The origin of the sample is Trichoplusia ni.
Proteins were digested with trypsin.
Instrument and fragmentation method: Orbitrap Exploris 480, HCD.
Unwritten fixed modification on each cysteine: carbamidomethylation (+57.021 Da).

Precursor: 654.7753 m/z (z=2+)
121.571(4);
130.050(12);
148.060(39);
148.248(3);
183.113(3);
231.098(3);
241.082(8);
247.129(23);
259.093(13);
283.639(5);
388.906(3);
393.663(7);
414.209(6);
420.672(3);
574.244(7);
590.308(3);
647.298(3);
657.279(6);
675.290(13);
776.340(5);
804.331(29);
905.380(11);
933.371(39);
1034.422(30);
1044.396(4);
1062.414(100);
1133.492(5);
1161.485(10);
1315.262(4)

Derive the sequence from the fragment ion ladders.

Converting the precursor at m/z 654.7753 (2+) to neutral mass gives 1307.536 Da.

b series read N-terminus first; origin at a proton (1.007):
b? 414.209: +413.202 = a gap that this step does not resolve
b? 574.244: +160.035 = C(+57.02)
b? 675.290: +101.046 = T
b? 804.331: +129.041 = E
b? 933.371: +129.040 = E
b? 1062.414: +129.043 = E
b? 1161.485: +99.071 = V
From the last b ion up to MH+ less water: 129.05 = E

From these steps alone: <gap 413.202>CTEEEVE.

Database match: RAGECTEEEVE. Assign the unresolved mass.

Gap 413.202 -> RAGE (413.202)
Total: 1307.530 Da calculated, 1307.536 Da from the precursor.

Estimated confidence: 99%
Labelled peaks: 148.060 -> y1, 247.129 -> y2, 414.209 -> b4, 574.244 -> b5, 675.290 -> b6, 804.331 -> b7, 933.371 -> b8, 1062.414 -> b9, 1161.485 -> b10, 130.050 -> y1-H2O, 657.279 -> b6-H2O, 393.663 -> b7-H2O++, 1044.396 -> b9-H2O, 776.340 -> a7, 905.380 -> a8, 1034.422 -> a9, 1133.492 -> a10, 231.098 -> internal-TE, 241.082 -> internal-EE-H2O, 259.093 -> internal-EE